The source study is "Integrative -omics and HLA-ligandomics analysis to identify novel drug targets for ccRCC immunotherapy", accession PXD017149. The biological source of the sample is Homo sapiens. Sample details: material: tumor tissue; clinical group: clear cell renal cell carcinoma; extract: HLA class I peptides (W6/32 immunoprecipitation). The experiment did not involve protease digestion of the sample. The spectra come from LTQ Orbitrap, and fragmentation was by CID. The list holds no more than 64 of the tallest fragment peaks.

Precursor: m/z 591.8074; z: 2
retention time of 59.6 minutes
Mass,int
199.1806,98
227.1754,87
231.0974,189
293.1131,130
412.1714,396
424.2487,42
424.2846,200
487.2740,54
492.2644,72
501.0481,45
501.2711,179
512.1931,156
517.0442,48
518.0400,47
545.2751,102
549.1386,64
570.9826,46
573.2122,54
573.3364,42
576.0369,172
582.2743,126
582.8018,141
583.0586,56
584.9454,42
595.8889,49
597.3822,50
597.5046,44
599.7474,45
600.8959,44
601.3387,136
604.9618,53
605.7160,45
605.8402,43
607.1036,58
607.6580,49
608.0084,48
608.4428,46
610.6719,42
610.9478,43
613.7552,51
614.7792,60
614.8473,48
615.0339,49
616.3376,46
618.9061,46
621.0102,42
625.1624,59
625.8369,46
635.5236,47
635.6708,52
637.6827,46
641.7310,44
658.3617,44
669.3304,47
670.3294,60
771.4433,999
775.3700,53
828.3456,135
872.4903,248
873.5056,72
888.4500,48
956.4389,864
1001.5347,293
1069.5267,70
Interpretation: ILKDMGITEY
Reliability: 99%
Bonds covered: 8 of 9
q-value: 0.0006
Measured neutral mass: 1181.600 Da
Residues whose order the peaks leave open: D4-M5
Ions assigned: 412.1714: y3 +TEY; 582.2743: y5 +GI; 828.3456: y7 +DM; 956.4389: y8 +K; 1069.5267: y9 +L; 227.1754: b2 +IL; 601.3387: b5 +KDM; 658.3617: b6 +G; 771.4433: b7 +I; 872.4903: b8 +T; 1001.5347: b9 +E; 501.2711: b9^2; 293.1131: y2-H2O; 492.2644: b9-H2O^2; 199.1806: a2; 582.8018: prec-H2O^2; 231.0974: internal TE